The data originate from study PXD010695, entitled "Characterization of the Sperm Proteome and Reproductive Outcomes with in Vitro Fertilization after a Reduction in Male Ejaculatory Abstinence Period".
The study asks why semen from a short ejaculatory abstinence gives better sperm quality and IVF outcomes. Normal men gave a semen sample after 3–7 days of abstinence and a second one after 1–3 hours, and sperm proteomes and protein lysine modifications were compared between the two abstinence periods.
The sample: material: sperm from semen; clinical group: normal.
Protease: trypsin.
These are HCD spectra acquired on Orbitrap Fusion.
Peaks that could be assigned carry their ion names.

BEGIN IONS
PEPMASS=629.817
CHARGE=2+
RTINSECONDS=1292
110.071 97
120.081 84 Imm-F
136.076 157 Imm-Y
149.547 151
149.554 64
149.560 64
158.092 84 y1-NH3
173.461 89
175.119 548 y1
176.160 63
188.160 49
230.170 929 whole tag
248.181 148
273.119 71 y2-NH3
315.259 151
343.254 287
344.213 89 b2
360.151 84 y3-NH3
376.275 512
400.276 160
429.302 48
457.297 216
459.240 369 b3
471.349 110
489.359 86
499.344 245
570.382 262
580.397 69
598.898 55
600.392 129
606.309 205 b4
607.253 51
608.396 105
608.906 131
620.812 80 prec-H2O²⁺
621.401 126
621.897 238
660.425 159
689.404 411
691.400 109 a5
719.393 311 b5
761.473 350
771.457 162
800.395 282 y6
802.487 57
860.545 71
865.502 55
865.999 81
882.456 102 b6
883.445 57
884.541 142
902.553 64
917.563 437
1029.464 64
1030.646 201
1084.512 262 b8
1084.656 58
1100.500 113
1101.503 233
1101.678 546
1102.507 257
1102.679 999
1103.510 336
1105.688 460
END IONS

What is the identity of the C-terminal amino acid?
Residue: arginine (R).

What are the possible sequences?
[+229.1629]-GGDFLYSDR
Assignment confidence: near certain, 99%
Also possible: none

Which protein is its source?
Copper homeostasis protein cutC homolog (CUTC, Q9NTM9), residues 86 to 94.